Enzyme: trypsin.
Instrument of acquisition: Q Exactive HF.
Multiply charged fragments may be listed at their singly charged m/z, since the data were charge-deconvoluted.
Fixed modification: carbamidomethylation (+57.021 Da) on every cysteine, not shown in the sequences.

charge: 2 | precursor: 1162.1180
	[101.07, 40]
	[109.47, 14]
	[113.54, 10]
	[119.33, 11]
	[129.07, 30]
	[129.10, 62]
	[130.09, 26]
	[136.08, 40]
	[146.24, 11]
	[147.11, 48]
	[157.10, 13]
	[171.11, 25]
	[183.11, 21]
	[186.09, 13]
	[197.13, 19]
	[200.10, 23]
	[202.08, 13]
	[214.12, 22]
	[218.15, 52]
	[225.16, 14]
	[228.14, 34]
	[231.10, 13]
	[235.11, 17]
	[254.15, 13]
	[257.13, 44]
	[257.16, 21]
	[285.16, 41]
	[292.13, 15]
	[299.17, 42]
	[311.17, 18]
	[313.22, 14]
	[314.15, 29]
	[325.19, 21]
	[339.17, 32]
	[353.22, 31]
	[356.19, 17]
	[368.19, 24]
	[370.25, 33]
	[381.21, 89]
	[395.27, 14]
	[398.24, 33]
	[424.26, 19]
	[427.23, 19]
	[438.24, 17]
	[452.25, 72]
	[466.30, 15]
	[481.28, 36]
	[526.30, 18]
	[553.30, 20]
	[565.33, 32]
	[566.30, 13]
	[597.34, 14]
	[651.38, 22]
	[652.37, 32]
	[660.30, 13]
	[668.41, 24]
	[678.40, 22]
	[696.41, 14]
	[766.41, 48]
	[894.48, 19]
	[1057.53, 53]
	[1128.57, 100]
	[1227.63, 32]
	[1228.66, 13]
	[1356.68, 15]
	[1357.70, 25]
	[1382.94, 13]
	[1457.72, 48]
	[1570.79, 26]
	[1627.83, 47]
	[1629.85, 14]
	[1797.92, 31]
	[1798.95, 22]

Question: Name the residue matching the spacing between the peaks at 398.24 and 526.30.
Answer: The gap is 128.06, which matches glutamine (Q), residue mass 128.06.

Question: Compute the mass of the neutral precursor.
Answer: 2322.221 Da. Working: subtract the proton mass 1.00728 from the m/z, then multiply by 2.

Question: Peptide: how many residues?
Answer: Its length is 23 residues.

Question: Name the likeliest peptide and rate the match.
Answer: LGVGAQGLGLTEVAYQNSLAYAK (prob. 0.99)

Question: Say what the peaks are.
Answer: 101.07 = immonium Q, 129.07 = internal GA, 129.10 = y(1)-H2O, 130.09 = y(1)-NH3, 136.08 = immonium Y, 147.11 = y(1), 157.10 = internal GV, 171.11 = b(2), 186.09 = internal QG, 200.10 = internal AQ, 202.08 = internal NS, 214.12 = internal GVG, 218.15 = y(2), 228.14 = internal VGA, 231.10 = internal TE, 235.11 = internal AY, 257.13 = internal GAQ, 285.16 = internal GVGA, 292.13 = internal YQ, 299.17 = internal QGL, 314.15 = internal GAQG, 356.19 = internal VGAQ, 370.25 = a(5), 381.21 = y(3), 398.24 = b(5), 452.25 = y(4), 526.30 = b(6), 565.33 = y(5), 566.30 = b(7)-NH3, 652.37 = y(6), 668.41 = a(8), 678.40 = b(8)-H2O, 696.41 = b(8), 766.41 = y(7), 894.48 = y(8), 1057.53 = y(9), 1128.57 = y(10), 1227.63 = y(11), 1356.68 = y(12), 1457.72 = y(13), 1570.79 = y(14), 1627.83 = y(15), 1797.92 = y(17)

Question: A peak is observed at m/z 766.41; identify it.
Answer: m/z: 766.41 | Ion: y(7) | Description: the last 7 residues (NSLAYAK), charge 1+

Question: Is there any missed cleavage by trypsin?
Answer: None.

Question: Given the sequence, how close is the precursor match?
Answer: The calculated m/z is 1162.1183, so the error is -0.2 ppm.